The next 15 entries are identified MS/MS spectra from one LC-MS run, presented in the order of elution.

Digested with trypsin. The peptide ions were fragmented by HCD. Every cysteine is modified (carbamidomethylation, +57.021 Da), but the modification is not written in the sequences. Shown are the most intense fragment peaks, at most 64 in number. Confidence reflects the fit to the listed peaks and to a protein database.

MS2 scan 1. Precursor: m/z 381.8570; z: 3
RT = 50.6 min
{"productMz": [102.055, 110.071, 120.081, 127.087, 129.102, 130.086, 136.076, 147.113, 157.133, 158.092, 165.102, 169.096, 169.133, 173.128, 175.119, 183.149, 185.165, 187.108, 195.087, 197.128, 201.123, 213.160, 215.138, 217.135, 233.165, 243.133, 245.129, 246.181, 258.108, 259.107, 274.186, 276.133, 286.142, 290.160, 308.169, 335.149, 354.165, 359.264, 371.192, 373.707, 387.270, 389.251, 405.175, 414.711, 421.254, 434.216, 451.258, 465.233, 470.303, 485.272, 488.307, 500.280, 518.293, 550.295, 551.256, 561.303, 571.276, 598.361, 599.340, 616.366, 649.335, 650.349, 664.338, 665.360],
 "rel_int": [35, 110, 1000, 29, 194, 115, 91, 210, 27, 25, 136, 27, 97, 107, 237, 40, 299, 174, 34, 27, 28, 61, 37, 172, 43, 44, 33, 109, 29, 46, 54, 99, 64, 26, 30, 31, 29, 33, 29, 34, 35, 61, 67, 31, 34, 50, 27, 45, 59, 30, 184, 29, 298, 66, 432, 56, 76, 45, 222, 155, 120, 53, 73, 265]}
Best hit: DVTGSLHVCR, probability 90%
Calculated monoisotopic mass: 1142.5502 Da
Residues whose order the peaks leave open: D1-V2, G4-L6
Peak identities:
- 175.119: y1
- 335.149: y2
- 434.216: y3
- 571.276: y4
- 286.142: y4^2
- 414.711: y7^2
- 465.233: y8^2
- 158.092: y1-17
- 187.108: a2
- 110.071: imm H

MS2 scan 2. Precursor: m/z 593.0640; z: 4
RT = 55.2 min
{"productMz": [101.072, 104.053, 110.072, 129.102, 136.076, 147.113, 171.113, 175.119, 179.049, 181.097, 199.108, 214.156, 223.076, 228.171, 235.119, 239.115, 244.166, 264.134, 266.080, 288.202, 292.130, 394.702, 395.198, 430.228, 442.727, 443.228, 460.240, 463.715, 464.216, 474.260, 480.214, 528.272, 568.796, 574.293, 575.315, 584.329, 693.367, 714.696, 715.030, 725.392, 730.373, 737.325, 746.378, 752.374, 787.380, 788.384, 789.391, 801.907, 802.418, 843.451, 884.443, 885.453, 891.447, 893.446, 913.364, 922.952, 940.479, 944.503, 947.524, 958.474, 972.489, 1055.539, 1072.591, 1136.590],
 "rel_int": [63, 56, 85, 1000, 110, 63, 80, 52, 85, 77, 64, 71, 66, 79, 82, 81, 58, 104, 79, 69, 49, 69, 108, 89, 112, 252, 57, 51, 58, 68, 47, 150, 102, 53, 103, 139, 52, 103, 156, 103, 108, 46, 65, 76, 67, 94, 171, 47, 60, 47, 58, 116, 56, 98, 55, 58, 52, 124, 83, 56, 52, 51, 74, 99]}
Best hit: VKPTVNQVETHPHLPQM[Oxidation]ELR, probability 90%
Calculated monoisotopic mass: 2368.2321 Da
Residues whose order the peaks leave open: V1-K2, P3-T4, N6-Q7, E9-H11, P12-L14, P15-E18
Peak identities:
- 175.119: y1
- 288.202: y2
- 789.391: y6
- 395.198: y6^2
- 1136.590: y9
- 568.796: y9^2
- 752.374: y12^2
- 801.907: y13^2
- 922.952: y15^2
- 972.489: y16^2
- 714.696: y18^3
- 228.171: b2
- 725.392: y6-64
- 885.453: y7-17
- 443.228: y7-17^2
- 1072.591: y9-64
- 101.072: imm Q
- 104.053: imm M
- 110.072: imm H
- 715.030: y18^3+i

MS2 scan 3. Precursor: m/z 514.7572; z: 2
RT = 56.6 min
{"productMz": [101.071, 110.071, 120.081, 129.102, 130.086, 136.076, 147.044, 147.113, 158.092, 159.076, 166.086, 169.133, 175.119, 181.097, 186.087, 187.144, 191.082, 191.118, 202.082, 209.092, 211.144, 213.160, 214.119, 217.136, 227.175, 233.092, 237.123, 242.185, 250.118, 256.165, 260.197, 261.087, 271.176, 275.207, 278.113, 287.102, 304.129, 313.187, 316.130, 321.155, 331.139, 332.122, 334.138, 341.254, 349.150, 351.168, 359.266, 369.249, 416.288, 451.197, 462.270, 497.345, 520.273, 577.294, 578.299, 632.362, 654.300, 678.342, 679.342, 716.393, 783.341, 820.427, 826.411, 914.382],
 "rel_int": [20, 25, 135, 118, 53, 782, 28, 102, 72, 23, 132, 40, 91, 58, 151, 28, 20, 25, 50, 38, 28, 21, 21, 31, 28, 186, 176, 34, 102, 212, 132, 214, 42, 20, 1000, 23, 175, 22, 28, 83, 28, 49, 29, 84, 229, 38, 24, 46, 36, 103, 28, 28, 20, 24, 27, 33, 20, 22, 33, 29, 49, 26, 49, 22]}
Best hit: [Gln->pyro-Glu]-QPGMEDLKK, probability 90%
Calculated monoisotopic mass: 1027.5008 Da
Residues whose order the peaks leave open: Q1-P2, G3-M4, E5-L7
Peak identities:
- 147.113: y1
- 275.207: y2
- 632.362: y5
- 820.427: y7
- 209.092: b2
- 129.102: y1-18
- 130.086: y1-17
- 191.082: b2-18
- 181.097: a2
- 101.071: imm Q

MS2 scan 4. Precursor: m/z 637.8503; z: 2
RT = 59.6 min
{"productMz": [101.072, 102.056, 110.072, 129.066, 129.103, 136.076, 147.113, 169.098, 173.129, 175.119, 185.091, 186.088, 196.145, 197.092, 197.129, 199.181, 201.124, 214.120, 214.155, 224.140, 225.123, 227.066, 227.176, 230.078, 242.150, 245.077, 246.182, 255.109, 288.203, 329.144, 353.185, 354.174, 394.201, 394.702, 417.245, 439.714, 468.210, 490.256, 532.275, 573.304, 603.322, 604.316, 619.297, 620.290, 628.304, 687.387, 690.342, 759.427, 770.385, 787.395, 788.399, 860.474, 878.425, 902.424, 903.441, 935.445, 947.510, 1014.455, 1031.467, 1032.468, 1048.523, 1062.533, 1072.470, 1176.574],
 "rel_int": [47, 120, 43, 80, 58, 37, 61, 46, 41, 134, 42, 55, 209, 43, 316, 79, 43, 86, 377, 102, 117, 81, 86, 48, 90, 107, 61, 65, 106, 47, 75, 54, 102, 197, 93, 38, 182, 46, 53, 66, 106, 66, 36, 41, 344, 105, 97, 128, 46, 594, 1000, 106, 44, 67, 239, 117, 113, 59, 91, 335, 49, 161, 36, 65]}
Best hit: LLLGPNSASSSTK, probability 90%
Calculated monoisotopic mass: 1273.6878 Da
Residues whose order the peaks leave open: P5-T12
Peak identities:
- 147.113: y1
- 878.425: y9
- 439.714: y9^2
- 935.445: y10
- 1048.523: y11
- 227.176: b2
- 129.103: y1-18
- 199.181: a2

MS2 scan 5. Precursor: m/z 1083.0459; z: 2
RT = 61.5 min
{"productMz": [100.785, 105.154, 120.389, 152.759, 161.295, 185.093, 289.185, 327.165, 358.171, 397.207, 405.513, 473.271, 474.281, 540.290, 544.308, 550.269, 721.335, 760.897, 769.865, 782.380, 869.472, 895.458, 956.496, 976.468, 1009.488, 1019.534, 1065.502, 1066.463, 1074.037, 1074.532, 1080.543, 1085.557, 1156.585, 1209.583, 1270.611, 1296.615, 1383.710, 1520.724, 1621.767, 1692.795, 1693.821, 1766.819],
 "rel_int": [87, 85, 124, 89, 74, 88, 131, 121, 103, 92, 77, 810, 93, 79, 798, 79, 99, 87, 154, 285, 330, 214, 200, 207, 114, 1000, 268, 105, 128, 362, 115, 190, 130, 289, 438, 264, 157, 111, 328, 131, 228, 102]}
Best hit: ITGQASSHLNAESPLDAPSAAK, probability 90%
Calculated monoisotopic mass: 2164.0760 Da
Residues whose order the peaks leave open: I1-S7, P14-D16, P18-S19, A20-K22
Peak identities:
- 289.185: y3
- 473.271: y5
- 544.308: y6
- 869.472: y9
- 956.496: y10
- 1085.557: y11
- 1156.585: y12
- 1270.611: y13
- 1383.710: y14
- 760.897: y15^2
- 782.380: b8
- 895.458: b9
- 1009.488: b10
- 1080.543: b11
- 1209.583: b12
- 1296.615: b13
- 1621.767: b16
- 1692.795: b17
- 1074.037: precursor-18^2
- 1074.532: precursor-17^2
- 185.093: int. SP
- 327.165: int. APSA
- 358.171: int. TGQA
- 397.207: int. PLDA

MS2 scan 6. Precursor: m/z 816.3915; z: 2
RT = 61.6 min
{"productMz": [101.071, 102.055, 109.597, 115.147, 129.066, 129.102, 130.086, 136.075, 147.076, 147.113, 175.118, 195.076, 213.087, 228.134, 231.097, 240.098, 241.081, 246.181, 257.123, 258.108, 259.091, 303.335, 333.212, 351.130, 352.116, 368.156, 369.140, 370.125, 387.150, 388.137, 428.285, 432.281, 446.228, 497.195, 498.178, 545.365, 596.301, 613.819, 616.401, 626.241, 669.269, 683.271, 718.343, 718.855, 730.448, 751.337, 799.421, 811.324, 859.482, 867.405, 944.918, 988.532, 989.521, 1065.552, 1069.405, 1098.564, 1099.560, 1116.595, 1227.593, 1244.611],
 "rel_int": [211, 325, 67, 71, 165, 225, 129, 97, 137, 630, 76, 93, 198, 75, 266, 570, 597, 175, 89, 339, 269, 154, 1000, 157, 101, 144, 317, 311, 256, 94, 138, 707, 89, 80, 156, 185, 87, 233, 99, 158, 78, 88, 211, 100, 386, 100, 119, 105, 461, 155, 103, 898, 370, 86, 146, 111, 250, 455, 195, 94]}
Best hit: EEEQQEENAIVSVK, probability 99%
Calculated monoisotopic mass: 1630.7686 Da
Residues whose order the peaks leave open: none
Peak identities:
- 147.113: y1
- 246.181: y2
- 333.212: y3
- 432.281: y4
- 545.365: y5
- 616.401: y6
- 730.448: y7
- 859.482: y8
- 988.532: y9
- 1116.595: y10
- 259.091: b2
- 388.137: b3
- 129.102: y1-18
- 130.086: y1-17
- 1098.564: y10-18
- 1099.560: y10-17
- 613.819: y11-18^2
- 241.081: b2-18
- 370.125: b3-18
- 498.178: b4-18
- 626.241: b5-18
- 1069.405: b9-18
- 102.055: a1
- 231.097: a2
- 240.098: int. EQ-18
- 257.123: int. QQ
- 258.108: int. EQ
- 369.140: int. EEQ-18
- 387.150: int. EEQ
- 101.071: imm Q

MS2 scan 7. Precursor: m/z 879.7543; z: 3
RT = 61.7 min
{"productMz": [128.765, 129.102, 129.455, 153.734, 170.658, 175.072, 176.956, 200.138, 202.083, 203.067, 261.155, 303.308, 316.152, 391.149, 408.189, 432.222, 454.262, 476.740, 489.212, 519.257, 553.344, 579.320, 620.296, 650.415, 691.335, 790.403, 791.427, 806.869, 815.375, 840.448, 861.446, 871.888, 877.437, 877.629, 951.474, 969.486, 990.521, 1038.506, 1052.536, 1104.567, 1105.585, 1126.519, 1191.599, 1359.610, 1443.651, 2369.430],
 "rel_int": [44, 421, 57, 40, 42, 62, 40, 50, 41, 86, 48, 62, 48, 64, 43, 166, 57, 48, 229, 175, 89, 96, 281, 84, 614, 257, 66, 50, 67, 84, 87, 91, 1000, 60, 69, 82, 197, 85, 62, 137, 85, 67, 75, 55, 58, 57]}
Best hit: EEKPIGSVESSTDSSNISVATSGNNK, probability 99%
Calculated monoisotopic mass: 2636.2413 Da
Residues whose order the peaks leave open: E1-V8, S10-D13, G23-N24, N25-K26
Peak identities:
- 261.155: y2
- 432.222: y4
- 519.257: y5
- 620.296: y6
- 691.335: y7
- 790.403: y8
- 877.437: y9
- 990.521: y10
- 1104.567: y11
- 1191.599: y12
- 840.448: b8
- 969.486: b9
- 1359.610: b13
- 129.102: y1-18
- 579.320: b5-18
- 951.474: b9-18
- 476.740: b9-17^2
- 1038.506: b10-18
- 1126.519: b11-17
- 815.375: b16-18^2
- 175.072: int. SS
- 202.083: int. SN
- 203.067: int. DS
- 316.152: int. SVE
- 391.149: int. SSTD

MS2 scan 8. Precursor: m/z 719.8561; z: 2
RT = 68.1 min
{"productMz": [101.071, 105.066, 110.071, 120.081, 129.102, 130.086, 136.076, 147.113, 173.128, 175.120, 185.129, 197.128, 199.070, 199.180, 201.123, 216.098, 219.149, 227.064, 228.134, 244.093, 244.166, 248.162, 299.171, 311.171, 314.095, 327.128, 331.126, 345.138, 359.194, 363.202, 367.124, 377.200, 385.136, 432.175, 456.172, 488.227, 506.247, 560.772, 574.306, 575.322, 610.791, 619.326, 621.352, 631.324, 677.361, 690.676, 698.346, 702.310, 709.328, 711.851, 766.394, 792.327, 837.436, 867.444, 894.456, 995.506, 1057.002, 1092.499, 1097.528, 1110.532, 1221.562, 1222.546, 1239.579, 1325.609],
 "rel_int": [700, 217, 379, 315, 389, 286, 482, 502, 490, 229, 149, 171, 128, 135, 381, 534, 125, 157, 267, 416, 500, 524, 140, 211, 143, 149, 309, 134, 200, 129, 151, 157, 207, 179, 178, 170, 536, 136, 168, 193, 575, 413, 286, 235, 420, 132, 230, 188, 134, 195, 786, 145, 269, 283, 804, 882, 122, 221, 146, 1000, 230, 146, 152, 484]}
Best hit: ISQDTGAFIEETK, probability 99%
Calculated monoisotopic mass: 1437.6987 Da
Residues whose order the peaks leave open: none
Peak identities:
- 147.113: y1
- 248.162: y2
- 377.200: y3
- 506.247: y4
- 619.326: y5
- 766.394: y6
- 837.436: y7
- 894.456: y8
- 995.506: y9
- 1110.532: y10
- 1325.609: y12
- 201.123: b2
- 129.102: y1-18
- 130.086: y1-17
- 359.194: y3-18
- 1221.562: y11-17
- 610.791: y11-18^2
- 311.171: b3-18
- 173.128: a2
- 216.098: int. SQ
- 244.093: int. QD
- 327.128: int. QDT-18
- 331.126: int. SQD
- 345.138: int. QDT
- 432.175: int. SQDT
- 101.071: imm Q
- 120.081: imm F

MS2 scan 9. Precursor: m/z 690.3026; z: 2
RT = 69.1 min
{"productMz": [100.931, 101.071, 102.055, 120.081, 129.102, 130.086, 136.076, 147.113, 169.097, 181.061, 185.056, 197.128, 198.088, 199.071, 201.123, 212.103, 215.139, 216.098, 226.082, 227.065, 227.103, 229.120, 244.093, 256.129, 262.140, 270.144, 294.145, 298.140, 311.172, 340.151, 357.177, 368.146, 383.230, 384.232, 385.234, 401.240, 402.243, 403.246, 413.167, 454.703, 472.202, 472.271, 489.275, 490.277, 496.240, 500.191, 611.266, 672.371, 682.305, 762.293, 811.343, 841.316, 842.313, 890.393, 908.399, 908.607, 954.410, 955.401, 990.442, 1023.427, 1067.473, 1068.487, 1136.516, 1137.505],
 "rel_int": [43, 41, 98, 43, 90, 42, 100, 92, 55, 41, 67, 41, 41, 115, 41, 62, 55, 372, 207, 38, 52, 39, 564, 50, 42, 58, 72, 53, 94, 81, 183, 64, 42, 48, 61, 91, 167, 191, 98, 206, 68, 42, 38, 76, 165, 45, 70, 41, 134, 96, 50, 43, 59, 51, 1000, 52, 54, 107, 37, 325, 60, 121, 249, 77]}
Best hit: NELDPEADSFDK, probability 99%
Calculated monoisotopic mass: 1378.5889 Da
Residues whose order the peaks leave open: N1-E2, S9-F10
Peak identities:
- 147.113: y1
- 262.140: y2
- 496.240: y4
- 611.266: y5
- 682.305: y6
- 811.343: y7
- 908.399: y8
- 454.703: y8^2
- 1023.427: y9
- 1136.516: y10
- 244.093: b2
- 357.177: b3
- 472.202: b4
- 129.102: y1-18
- 130.086: y1-17
- 890.393: y8-18
- 226.082: b2-18
- 227.065: b2-17
- 340.151: b3-17
- 216.098: a2
- 201.123: int. LD-28
- 227.103: int. PE
- 229.120: int. LD
- 298.140: int. PEA
- 413.167: int. DPEA
- 102.055: imm E
- 120.081: imm F

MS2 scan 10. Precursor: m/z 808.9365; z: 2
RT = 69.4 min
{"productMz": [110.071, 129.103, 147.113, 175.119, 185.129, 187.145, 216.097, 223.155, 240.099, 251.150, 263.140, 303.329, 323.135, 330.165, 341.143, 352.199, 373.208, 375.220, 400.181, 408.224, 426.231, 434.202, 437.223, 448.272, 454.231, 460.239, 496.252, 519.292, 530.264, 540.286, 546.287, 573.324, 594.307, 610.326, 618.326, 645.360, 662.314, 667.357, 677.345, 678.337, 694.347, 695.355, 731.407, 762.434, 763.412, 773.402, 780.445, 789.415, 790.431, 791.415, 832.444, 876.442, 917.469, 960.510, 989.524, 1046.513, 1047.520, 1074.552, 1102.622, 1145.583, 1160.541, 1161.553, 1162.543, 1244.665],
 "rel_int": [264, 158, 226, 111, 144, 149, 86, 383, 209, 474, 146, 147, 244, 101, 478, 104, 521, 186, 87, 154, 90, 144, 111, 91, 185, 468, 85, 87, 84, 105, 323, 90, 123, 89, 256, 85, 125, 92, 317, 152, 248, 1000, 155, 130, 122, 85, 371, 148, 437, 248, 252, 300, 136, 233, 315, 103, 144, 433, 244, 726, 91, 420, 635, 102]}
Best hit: LASTVANQTISENIR, probability 99%
Calculated monoisotopic mass: 1615.8529 Da
Residues whose order the peaks leave open: L1-A2, S3-T4, S11-I14
Peak identities:
- 175.119: y1
- 618.326: y5
- 731.407: y6
- 832.444: y7
- 960.510: y8
- 1074.552: y9
- 1145.583: y10
- 1244.665: y11
- 185.129: b2
- 373.208: b4
- 408.224: y7-17^2
- 330.165: int. ISE

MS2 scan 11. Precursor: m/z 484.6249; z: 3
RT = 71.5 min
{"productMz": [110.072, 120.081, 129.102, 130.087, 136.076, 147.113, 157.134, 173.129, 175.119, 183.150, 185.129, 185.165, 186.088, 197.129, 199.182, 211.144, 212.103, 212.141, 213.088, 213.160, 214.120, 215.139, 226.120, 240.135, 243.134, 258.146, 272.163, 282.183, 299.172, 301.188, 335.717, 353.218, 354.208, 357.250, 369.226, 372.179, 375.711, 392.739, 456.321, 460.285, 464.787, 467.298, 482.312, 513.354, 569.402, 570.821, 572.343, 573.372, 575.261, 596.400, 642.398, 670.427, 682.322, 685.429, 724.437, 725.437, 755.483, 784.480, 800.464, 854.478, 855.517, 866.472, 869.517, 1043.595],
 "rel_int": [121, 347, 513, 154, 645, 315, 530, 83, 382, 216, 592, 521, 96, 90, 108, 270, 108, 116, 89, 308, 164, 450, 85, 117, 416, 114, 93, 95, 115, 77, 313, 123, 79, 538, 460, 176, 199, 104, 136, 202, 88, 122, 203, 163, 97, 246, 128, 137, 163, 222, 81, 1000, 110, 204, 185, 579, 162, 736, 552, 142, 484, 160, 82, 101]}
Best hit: VIVPDKPSLNTLR, probability 90%
Calculated monoisotopic mass: 1450.8508 Da
Residues whose order the peaks leave open: V1-I2, P7-L12
Peak identities:
- 175.119: y1
- 800.464: y7
- 464.787: y8^2
- 1043.595: y9
- 570.821: y10^2
- 213.160: b2
- 185.165: a2
Apparently also in the isolation window: LEEILPPR, 2+, precursor 483.78. Ions: b2 243.134, y3 369.226, b3 372.179, y4 482.312, y6 724.437

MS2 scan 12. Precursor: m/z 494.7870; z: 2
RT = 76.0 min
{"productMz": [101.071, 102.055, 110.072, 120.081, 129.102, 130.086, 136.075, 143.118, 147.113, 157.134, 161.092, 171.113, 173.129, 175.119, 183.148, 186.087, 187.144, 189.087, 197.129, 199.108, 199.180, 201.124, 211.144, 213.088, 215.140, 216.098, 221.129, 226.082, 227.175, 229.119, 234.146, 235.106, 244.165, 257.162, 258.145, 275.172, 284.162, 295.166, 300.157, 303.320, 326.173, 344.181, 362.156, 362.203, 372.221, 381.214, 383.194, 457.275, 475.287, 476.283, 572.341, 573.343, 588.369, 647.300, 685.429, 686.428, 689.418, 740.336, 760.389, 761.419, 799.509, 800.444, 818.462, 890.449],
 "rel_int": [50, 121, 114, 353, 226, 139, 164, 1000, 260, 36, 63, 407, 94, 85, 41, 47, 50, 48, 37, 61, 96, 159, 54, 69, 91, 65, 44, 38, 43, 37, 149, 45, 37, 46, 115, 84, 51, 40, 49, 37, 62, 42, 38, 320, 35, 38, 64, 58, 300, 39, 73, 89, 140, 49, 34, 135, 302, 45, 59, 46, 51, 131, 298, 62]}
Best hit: GLETILSQK, probability 99%
Calculated monoisotopic mass: 987.5601 Da
Residues whose order the peaks leave open: G1-L2
Peak identities:
- 147.113: y1
- 275.172: y2
- 362.203: y3
- 475.287: y4
- 588.369: y5
- 689.418: y6
- 818.462: y7
- 171.113: b2
- 300.157: b3
- 129.102: y1-18
- 130.086: y1-17
- 257.162: y2-18
- 258.145: y2-17
- 457.275: y4-18
- 800.444: y7-18
- 383.194: b4-18
- 143.118: a2
- 173.129: int. LS-28
- 187.144: int. TI-28
- 197.129: int. TI-18
- 199.180: int. IL-28
- 201.124: int. LS
- 215.140: int. TI
- 216.098: int. SQ
- 227.175: int. IL
- 326.173: int. LET-18
- 344.181: int. LET
- 101.071: imm Q
- 102.055: imm E

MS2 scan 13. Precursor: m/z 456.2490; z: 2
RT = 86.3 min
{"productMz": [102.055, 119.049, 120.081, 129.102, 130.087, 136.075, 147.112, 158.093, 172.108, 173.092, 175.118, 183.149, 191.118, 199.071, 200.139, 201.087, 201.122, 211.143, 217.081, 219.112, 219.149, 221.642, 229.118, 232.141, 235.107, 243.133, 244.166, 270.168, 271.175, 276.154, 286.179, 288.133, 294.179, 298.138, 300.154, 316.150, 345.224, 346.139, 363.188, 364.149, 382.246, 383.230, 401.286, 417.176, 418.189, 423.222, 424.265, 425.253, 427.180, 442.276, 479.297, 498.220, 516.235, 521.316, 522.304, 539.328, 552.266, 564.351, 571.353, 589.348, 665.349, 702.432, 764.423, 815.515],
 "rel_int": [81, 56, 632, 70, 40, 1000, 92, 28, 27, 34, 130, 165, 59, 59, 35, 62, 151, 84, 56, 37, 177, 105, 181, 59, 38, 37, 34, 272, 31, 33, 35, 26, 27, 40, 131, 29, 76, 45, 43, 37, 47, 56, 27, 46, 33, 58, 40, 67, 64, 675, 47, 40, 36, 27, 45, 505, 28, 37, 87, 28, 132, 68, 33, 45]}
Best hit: FVLEFEK, probability 99%
Calculated monoisotopic mass: 910.4800 Da
Residues whose order the peaks leave open: none
Peak identities:
- 147.112: y1
- 276.154: y2
- 423.222: y3
- 552.266: y4
- 665.349: y5
- 764.423: y6
- 129.102: y1-18
- 130.087: y1-17
- 219.149: a2
- 102.055: imm E
- 120.081: imm F

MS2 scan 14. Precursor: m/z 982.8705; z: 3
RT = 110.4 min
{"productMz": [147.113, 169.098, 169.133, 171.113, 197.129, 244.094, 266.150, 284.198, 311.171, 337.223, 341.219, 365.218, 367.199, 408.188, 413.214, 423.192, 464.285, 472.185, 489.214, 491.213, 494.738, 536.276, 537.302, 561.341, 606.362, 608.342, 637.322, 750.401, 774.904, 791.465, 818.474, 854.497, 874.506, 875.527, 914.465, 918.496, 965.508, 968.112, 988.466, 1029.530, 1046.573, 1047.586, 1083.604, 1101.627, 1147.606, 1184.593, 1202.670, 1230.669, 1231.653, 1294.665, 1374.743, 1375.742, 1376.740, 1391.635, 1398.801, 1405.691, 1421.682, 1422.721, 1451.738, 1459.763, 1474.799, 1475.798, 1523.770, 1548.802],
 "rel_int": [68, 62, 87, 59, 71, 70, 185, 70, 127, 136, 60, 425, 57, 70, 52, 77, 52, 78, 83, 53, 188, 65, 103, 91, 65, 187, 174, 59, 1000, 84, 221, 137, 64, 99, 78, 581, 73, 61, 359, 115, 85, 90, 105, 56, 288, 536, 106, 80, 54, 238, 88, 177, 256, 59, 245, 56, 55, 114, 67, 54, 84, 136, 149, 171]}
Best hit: APPVTAAPLPSVTPVPPAVPVPQANTSNEK, probability 90%
Calculated monoisotopic mass: 2945.5862 Da
Residues whose order the peaks leave open: A1-P2, T5-A6, P8-L9, P10-V12, P14-V15, P17-V19, P20-V21, P22-E29
Peak identities:
- 147.113: y1
- 988.466: y9
- 494.738: y9^2
- 1184.593: y11
- 1451.738: y14
- 1548.802: y15
- 774.904: y15^2
- 169.098: b2
- 266.150: b3
- 365.218: b4
- 537.302: b6
- 608.342: b7
- 818.474: b9
- 1101.627: b12
- 1202.670: b13
- 1398.801: b15
- 337.223: a4
- 169.133: int. PV-28
- 171.113: int. AV
- 197.129: int. PV
- 244.094: int. NE
- 464.285: int. PAVPV
- 561.341: int. PVPPAV

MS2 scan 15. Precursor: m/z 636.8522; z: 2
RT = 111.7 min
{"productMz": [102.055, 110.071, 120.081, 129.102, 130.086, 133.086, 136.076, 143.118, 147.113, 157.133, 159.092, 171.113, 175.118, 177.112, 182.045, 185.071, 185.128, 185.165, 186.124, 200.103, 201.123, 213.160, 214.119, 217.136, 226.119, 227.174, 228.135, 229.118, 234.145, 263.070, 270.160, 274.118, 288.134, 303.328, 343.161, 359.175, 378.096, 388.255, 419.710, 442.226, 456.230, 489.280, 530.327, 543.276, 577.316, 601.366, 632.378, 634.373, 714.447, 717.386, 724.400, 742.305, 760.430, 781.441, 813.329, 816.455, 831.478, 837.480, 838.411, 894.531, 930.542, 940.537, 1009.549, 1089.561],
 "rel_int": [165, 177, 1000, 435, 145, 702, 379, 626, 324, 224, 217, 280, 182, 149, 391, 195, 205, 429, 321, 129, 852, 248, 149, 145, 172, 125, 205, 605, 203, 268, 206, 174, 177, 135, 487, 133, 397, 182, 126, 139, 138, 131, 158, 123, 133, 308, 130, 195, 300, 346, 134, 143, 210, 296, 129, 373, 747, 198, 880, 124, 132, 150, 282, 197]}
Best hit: DLNVAQMIQLK, probability 99%
Calculated monoisotopic mass: 1271.6908 Da
Residues whose order the peaks leave open: D1-L2, M7-I8, Q9-L10
Peak identities:
- 147.113: y1
- 388.255: y3
- 632.378: y5
- 760.430: y6
- 831.478: y7
- 930.542: y8
- 229.118: b2
- 343.161: b3
- 442.226: b4
- 129.102: y1-18
- 130.086: y1-17
- 201.123: a2